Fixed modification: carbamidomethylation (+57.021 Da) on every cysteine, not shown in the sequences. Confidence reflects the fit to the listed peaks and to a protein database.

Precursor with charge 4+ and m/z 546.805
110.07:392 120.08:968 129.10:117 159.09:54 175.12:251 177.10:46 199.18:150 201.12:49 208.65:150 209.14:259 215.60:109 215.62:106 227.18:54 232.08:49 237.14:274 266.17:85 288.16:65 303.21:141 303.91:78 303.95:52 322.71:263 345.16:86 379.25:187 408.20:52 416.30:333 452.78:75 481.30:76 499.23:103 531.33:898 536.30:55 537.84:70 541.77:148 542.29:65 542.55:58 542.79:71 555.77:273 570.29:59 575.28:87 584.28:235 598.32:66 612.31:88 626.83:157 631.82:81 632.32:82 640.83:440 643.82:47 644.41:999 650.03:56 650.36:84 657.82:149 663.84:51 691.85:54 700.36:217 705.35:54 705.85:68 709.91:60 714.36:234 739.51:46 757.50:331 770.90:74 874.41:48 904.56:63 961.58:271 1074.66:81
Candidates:
- HVGNKTECALLGFLLDLKR [0.99]
Monoisotopic mass: 2183.1885 Da
Explained intensity: 79%
Backbone bonds with an ion: 14 of 18
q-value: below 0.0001
From protein: Plasma membrane calcium-transporting ATPase 1 (Atp2b1, G5E829)
Residues: 540-558
Peaks accounted for:
  110.07 imm. H
  120.08 imm. F
  175.12 y1
  199.18 int(LL-28)
  208.65 y3(2+)
  209.14 a2
  227.18 int(LL)
  232.08 int(CA)
  237.14 b2
  266.17 y4(2+)
  303.21 y2
  322.71 y5(2+)
  345.16 int(CAL)
  379.25 y6(2+)
  408.20 b4
  416.30 y3
  452.78 y7(2+)
  481.30 y8(2+)
  499.23 b9(2+)
  531.33 y4
  536.30 b5
  537.84 y9(2+)
  542.55 p-17(4+)
  555.77 b10(2+)
  612.31 b11(2+)
  631.82 b12-18(2+)
  632.32 b12-17(2+)
  640.83 b12(2+)
  644.41 y5
  650.03 y17(3+)
  650.36 y17(3+) M+1
  705.35 b13-18(2+)
  705.85 b13-17(2+)
  709.91 y12(2+)
  714.36 b13(2+)
  757.50 y6
  770.90 b14(2+)
  904.56 y7
  961.58 y8
  1074.66 y9

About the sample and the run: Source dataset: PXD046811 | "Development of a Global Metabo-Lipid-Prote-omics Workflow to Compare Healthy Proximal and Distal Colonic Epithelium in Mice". The material is from Mus musculus. Sample details: genotype: wild type; health: healthy. Digestion of the proteins employed trypsin. The measurements used Q Exactive HF-X as the mass spectrometer and HCD for fragmentation.